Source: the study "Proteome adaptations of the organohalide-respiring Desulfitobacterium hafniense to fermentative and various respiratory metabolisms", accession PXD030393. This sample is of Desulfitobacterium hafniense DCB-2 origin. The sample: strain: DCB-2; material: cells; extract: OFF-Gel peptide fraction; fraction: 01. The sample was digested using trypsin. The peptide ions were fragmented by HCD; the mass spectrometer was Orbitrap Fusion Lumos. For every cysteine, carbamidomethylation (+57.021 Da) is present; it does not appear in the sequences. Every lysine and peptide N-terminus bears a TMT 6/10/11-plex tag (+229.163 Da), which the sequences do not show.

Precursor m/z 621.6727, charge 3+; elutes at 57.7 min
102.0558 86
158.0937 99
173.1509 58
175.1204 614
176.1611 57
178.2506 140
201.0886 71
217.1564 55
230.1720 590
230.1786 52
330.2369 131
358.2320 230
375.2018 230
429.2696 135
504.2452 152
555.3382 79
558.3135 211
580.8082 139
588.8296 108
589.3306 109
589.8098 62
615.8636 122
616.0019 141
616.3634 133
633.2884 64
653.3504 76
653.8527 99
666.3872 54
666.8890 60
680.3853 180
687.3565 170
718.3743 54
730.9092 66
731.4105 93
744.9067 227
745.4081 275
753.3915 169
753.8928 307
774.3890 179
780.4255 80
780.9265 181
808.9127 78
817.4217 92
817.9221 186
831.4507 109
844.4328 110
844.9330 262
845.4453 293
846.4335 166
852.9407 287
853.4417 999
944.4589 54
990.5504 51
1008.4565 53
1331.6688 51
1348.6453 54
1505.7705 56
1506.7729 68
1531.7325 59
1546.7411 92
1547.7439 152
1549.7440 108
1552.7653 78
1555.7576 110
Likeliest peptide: QAQ(+0.98)ESVKEEAER
Chance of being right: 99%
Mods: deamidation on Q3; Calculated monoisotopic mass: 1861.9787 Da; Precursor error: +9.4 ppm; Organism: Desulfitobacterium hafniense
Annotation: y1 (175.1204), tag ion (230.1720), y11 2+ 13C (753.8928), b9 2+ 13C (745.4081), b1 (358.2320), y3 (375.2018), b9 2+ (744.9067), b3 (558.3135), b8 2+ (680.3853), b5 (774.3890), b4 (687.3565), y11 2+ (753.3915), y4 (504.2452), precursor-NH3 3+ (616.0019), b2 (429.2696), b7 2+ 13C (616.3634), a1 (330.2369), b7 2+ (615.8636), y8 2+ 13C (589.3306), y8 2+ (588.8296), y1-NH3 (158.0937), y9 2+ 13C (653.8527), Imm-E (102.0558), b10 2+ (780.4255), y9 2+ (653.3504), y11 13C (1506.7729), y5 (633.2884), y11 (1505.7705), y6 (990.5504)